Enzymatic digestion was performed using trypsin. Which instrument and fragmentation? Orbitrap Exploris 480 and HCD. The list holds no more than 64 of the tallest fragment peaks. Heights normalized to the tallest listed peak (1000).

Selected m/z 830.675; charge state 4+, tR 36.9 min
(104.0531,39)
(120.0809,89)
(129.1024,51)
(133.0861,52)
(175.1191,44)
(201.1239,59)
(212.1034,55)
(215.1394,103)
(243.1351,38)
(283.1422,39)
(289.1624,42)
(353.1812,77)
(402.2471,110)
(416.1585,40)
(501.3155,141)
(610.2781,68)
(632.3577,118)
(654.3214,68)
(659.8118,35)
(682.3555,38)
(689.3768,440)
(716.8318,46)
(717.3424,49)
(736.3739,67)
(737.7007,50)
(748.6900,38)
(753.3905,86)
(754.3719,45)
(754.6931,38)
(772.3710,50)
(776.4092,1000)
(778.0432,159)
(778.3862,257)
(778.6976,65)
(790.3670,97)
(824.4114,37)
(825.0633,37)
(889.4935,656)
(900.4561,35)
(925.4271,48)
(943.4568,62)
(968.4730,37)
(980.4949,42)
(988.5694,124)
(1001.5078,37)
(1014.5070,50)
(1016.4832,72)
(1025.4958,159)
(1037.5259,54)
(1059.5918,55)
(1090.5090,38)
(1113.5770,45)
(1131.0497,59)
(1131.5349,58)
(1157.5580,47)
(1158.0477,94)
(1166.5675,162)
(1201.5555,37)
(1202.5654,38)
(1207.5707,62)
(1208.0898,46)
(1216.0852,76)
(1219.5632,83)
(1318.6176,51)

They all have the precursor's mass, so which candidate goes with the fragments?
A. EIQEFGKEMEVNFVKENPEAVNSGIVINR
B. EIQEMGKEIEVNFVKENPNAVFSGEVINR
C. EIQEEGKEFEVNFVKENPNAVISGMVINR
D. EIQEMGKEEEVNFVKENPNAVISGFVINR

Choice C (EIQEEGKEFEVNFVKENPNAVISGMVINR). Matched b and y ions by option: 5 for A, 5 for B, 25 for C and 6 for D.

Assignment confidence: secure, 99%
Identified fragments: 104.05 is imm. M, 120.08 is imm. F, 175.12 is y1, 201.12 is int(IS), 212.10 is int(NP), 215.14 is a2, 243.14 is b2, 283.14 is int(PNA), 289.16 is y2, 353.18 is b3-H2O, 402.25 is y3, 501.32 is y4, 610.28 is b10 2+, 632.36 is y5, 659.81 is b11 2+, 689.38 is y6, 716.83 is b12 2+, 754.37 is b19 3+, 776.41 is y7, 778.04 is b20 3+, 790.37 is b13 2+, 889.49 is y8, 925.43 is b8-H2O, 968.47 is b16 2+, 988.57 is y9, 1016.48 is b17-H2O 2+, 1025.50 is b17 2+, 1059.59 is y10, 1090.51 is b9, 1131.05 is b19 2+, 1157.56 is b20-H2O 2+, 1158.05 is b20-NH3 2+, 1166.57 is b20 2+, 1207.57 is b21-NH3 2+, 1216.09 is b21 2+, 1219.56 is b10, 1318.62 is b11